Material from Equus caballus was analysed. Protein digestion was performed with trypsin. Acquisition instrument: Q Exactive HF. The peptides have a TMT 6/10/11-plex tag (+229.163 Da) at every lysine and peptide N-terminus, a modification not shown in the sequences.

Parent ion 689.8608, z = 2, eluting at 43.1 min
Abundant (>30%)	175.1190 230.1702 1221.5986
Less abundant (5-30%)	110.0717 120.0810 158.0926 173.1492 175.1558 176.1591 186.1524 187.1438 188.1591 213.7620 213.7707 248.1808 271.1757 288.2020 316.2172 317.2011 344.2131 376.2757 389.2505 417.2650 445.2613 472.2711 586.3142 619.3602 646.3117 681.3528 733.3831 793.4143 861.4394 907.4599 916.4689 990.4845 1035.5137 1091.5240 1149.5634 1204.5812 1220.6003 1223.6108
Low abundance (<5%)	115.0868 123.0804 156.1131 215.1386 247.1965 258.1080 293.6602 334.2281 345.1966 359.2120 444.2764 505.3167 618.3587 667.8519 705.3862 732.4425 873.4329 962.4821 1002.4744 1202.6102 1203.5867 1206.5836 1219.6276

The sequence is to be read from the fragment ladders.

Charge 2+ and m/z 689.8608 put the neutral mass of the precursor at 1377.707 Da.

Series: y; read from: C-terminus; start: water plus a proton (19.018):
y1 175.1190: +156.1012 = R
y2 288.2020: +113.0830 = L/I
y3 389.2505: +101.0485 = T
y(n) 793.4143: +404.1638 = a gap (residues unknown)
y(n) 907.4599: +114.0456 = N
y(n) 1035.5137: +128.0538 = Q
Step from the last y ion to MH+: 343.20 = N with the terminal +229.16

b fragments, read from the N-terminus, starting with one proton (1.007):
b1 344.2131: +343.2058 = N with the terminal +229.16
b2 472.2711: +128.0580 = Q
b3 586.3142: +114.0431 = N
b4 733.3831: +147.0689 = F
b5 861.4394: +128.0563 = Q
b6 990.4845: +129.0451 = E
b7 1091.5240: +101.0395 = T
The last b ion falls 269.18 short of MH+ minus water, which corresponds to a gap that could be L/I + R

The matched peptide is NQNFQETLR, calculated mass 1377.720 Da. The steps do not tell L from I, so the letters chosen there are not shown by the ladders.

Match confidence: 99%
Fragment ions: 120.0810 (imm F); 158.0926 (y1-NH3); 175.1190 (y1); 230.1702 (intact tag); 271.1757 (y2-NH3); 288.2020 (y2); 316.2172 (a1); 344.2131 (b1); 389.2505 (y3); 444.2764 (a2); 472.2711 (b2); 586.3142 (b3); 681.3528 (p-NH3 2+); 705.3862 (a4); 733.3831 (b4); 793.4143 (y6); 861.4394 (b5); 907.4599 (y7); 962.4821 (a6); 990.4845 (b6); 1035.5137 (y8); 1091.5240 (b7)